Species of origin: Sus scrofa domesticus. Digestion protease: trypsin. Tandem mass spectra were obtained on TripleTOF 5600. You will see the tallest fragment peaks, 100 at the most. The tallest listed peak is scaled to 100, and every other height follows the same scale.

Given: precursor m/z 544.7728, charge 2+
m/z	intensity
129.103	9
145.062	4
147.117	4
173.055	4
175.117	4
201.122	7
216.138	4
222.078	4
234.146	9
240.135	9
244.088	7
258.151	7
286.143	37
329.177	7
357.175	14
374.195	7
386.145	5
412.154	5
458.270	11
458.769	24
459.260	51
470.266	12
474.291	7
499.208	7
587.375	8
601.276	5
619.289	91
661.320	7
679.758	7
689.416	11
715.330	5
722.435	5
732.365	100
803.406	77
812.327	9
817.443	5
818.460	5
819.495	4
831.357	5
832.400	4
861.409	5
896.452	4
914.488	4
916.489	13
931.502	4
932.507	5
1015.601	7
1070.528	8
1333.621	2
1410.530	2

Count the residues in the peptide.
It contains 10 residues.

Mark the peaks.
234.15 (y2 +SK), 459.26 (y4 +PQ), 619.29 (y5 +C[+57.0215]), 732.37 (y6 +L), 803.41 (y7 +A), 916.49 (y8 +L), 173.06 (b2 +GD), 286.14 (b3 +L), 357.18 (b4 +A), 470.27 (b5 +L), 129.10 (y1-H2O), 216.14 (y2-H2O), 601.28 (y5-H2O), 715.33 (y6-NH3), 145.06 (a2)

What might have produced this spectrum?
GDLALC[+57.0215]PQSK
Estimated confidence: near certain, 99%

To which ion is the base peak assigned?
The ion at m/z 732.365 is y6, corresponding to the last 6 residues (LCPQSK), charge 1+.

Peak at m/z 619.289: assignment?
Identity of m/z 619.289: y5 - the last 5 residues (CPQSK), charge 1+.